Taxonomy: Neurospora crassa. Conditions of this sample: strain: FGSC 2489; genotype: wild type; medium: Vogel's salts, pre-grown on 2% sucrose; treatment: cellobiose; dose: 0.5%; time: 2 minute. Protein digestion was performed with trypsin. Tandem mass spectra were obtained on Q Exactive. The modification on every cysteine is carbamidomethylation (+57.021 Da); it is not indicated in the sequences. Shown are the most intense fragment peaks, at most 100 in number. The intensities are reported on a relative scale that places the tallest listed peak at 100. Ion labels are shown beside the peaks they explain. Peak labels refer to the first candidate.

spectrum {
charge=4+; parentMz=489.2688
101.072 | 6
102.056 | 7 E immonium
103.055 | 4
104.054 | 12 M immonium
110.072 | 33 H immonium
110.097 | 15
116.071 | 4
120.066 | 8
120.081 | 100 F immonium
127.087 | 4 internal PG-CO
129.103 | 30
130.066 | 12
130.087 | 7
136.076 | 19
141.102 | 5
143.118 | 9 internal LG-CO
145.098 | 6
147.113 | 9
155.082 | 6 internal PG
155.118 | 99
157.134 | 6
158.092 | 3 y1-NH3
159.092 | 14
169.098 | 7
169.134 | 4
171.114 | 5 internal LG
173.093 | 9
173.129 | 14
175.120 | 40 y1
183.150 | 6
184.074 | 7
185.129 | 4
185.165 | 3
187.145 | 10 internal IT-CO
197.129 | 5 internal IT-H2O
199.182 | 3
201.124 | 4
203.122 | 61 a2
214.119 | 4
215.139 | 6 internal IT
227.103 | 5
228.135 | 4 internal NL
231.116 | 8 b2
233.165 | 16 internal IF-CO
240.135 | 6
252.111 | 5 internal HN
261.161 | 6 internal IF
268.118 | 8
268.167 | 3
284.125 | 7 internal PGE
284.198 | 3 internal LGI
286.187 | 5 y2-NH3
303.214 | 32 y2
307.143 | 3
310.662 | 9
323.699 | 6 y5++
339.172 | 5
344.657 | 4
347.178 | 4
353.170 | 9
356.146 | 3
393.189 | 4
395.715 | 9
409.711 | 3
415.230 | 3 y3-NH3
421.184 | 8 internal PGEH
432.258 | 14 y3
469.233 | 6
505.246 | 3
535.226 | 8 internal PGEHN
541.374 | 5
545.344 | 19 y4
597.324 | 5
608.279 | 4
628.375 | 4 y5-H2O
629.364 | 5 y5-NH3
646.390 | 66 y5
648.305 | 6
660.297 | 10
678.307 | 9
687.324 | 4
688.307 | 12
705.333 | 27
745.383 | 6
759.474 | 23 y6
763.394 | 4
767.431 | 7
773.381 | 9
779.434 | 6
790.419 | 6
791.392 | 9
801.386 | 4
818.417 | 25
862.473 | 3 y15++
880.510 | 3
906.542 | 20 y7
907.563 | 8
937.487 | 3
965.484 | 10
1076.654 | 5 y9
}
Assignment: VMPGEHNLGIFITLEKR 99%
PTMs: none
Molecular formula: C88H144N24O24S
Monoisotopic mass: 1953.0506 Da
Backbone bonds with an ion: 9 of 16
Observed mass: 1953.046 Da
Residues the ladder does not order: V1-M2, P3-L8, G9-I10